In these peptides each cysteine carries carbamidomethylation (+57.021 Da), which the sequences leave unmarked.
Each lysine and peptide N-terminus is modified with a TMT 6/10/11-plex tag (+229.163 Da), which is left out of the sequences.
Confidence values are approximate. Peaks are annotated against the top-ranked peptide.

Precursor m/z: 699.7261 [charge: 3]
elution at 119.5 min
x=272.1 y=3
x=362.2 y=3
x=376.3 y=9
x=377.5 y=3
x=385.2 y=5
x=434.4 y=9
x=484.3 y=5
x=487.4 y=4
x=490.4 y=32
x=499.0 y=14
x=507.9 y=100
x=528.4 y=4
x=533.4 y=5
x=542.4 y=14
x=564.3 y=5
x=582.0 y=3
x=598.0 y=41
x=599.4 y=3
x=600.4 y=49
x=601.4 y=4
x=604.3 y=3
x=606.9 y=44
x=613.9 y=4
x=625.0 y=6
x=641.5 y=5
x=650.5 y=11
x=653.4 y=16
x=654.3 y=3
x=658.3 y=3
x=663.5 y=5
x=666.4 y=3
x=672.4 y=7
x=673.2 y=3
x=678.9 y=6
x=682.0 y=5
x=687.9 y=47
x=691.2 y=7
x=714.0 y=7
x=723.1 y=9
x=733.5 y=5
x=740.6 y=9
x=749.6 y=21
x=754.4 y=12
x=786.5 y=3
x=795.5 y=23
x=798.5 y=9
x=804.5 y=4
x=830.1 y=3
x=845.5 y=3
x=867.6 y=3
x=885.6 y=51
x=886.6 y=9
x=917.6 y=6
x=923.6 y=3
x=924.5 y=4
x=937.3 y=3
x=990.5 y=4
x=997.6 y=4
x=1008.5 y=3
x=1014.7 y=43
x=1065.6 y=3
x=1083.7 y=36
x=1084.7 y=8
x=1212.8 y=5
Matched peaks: y(1) = 376.3, y(2) = 490.4, y(3) = 653.4, y(4) = 754.4, y(5) = 917.6, y(6) = 1014.7, y(6)++ = 507.9, y(8) = 1212.8, y(8)++ = 606.9, y(9)++ = 650.5, y(11)++ = 749.6, b(3) = 487.4, b(4) = 600.4, b(6) = 798.5, b(7) = 885.6, b(9) = 1083.7, b(9)++ = 542.4, b(11)++ = 672.4, b(12)++ = 723.1, b(13)++ = 804.5, y(6)-NH3 = 997.6, y(8)-H2O++ = 598.0, y(11)-H2O++ = 740.6, b(7)-H2O = 867.6, b(7)-H2O++ = 434.4, b(13)-H2O++ = 795.5, y(1) isotope = 377.5, b(4) isotope = 601.4, y(3) isotope = 654.3, b(7) isotope = 886.6, b(9) isotope = 1084.7
Best candidate: SGIIPTSPTPYTYNK, confident, 99%
Modified residues: only the fixed ones | Chemical formula: C91[13C]8H155N19[15N]2O28 | Precursor error: +0.2 ppm | Matched intensity: 76% | Bonds covered: 10 of 14 | Protein match: MAP kinase-activated protein kinase 5 (MAPKAPK5, Q8IW41) | Position in protein: 206-220 | Protein's organism: Homo sapiens | Measured neutral mass: 2096.156 Da | Residues whose order the peaks leave open: S1-I3, P5-T6, P8-T9

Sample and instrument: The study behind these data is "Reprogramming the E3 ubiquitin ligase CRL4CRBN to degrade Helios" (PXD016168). Source organism: Homo sapiens. The digestion used trypsin. Mass spectrometer: Orbitrap Fusion Lumos. Fragmentation method: CID. MS2 resolution: low (0.5 m/z tolerance).